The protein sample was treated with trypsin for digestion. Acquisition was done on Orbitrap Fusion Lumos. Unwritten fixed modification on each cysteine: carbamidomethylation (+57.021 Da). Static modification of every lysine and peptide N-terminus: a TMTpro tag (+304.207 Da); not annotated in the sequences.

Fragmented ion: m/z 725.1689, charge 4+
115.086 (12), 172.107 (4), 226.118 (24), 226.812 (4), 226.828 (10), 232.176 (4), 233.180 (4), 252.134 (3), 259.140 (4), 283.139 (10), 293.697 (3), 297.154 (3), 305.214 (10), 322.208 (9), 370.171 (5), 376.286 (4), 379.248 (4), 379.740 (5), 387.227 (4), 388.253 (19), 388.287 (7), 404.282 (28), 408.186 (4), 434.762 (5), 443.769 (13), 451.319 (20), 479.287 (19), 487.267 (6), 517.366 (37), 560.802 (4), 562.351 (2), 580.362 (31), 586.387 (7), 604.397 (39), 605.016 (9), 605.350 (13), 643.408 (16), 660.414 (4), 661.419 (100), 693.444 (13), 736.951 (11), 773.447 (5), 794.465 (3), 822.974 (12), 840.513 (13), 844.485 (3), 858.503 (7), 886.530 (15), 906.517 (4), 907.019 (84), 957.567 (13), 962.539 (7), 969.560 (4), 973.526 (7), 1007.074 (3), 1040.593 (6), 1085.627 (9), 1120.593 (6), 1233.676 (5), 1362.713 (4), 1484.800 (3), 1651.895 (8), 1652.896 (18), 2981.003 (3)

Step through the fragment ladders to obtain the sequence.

The precursor sits at m/z 725.1689 with charge 4+, so the neutral mass is 2896.646 Da.

y ladder as read from the C-terminus, with water plus a proton (19.018) as the base:
y1 451.319: +432.301 = K(+304.21)
y2 580.362: +129.043 = E
y3 693.444: +113.082 = L/I
y4 840.513: +147.069 = F
y5 969.560: +129.047 = E
y6 1040.593: +71.033 = A
What is left from the last y ion to MH+: 1857.06 = a gap that this step does not resolve

b ladder as read from the N-terminus, with a proton (1.007) as the base:
b1 404.282: +403.275 = V with the terminal +304.21
b2 517.366: +113.084 = L/I
b3 604.397: +87.031 = S
b4 661.419: +57.022 = G
b6 886.530: +225.111 = a gap, perhaps P + Q
b7 957.567: +71.037 = A
b8 1085.627: +128.060 = Q

b 1085.627 plus y 1040.593 differs from the neutral mass plus two protons by 772.44 = a gap that this step does not resolve

That gives VLSG[gap 225.111]AQ[gap 772.44]AEFLEK; these steps do not settle the rest. Mass does not tell L from I, so L stands for either.

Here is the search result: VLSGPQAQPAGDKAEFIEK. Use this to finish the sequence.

PQ weighs 225.111, for the gap of 225.111.
PAGDK(+304.21) weighs 772.440, for the gap of 772.44.
The whole peptide comes to 2896.648 Da, against 2896.646 measured.

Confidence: very strong, 99%
Ions assigned: 226.118 int(PQ), 283.139 int(GPQ), 297.154 int(PQA), 305.214 tag ion, 370.171 int(SGPQ), 376.286 a1, 404.282 b1, 451.319 y1, 517.366 b2, 562.351 y2-H2O, 580.362 y2, 586.387 b3-H2O, 604.397 b3, 605.016 y11³⁺, 605.350 y11³⁺ 13C, 643.408 b4-H2O, 661.419 b4, 693.444 y3, 736.951 y7²⁺, 773.447 int(PAGDK), 794.465 y8²⁺, 822.974 y9²⁺, 840.513 y4, 844.485 int(PAGDKA), 886.530 b6, 907.019 y11²⁺, 957.567 b7, 962.539 y12-NH3²⁺, 969.560 y5, 1040.593 y6, 1085.627 b8